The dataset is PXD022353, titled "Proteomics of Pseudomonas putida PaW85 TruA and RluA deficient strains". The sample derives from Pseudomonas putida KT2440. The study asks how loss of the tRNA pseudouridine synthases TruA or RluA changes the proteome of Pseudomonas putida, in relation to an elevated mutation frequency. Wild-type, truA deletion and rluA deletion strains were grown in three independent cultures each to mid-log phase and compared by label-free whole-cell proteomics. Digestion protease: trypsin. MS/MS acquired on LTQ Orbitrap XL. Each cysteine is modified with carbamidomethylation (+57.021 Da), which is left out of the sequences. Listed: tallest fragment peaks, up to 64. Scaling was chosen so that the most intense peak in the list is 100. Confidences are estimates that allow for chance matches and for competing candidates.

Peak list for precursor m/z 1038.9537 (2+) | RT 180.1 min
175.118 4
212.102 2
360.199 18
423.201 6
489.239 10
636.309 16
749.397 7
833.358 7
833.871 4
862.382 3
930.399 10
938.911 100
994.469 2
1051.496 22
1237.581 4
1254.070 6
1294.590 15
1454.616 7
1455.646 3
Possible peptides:
1) EAPGGPNCGWGNMLFEGQR	99%
Elemental formula: C88H129N27O28S2; Calculated mass: 2075.8942 Da; Error: -0.6 ppm; Matched intensity: 91%; Backbone bonds with an ion: 12 of 18; Stretches of unproven order: E1-A2, P3-G5, P6-N7, N12-M13, G17-Q18
Explained peaks: 175.118 -> y1, 212.102 -> int. PN, 360.199 -> y3, 489.239 -> y4, 636.309 -> y5, 749.397 -> y6, 833.358 -> y14²⁺, 930.399 -> y17-NH3²⁺, 938.911 -> y17²⁺, 994.469 -> y8, 1051.496 -> y9, 1237.581 -> y10, 1294.590 -> y11, 1454.616 -> y12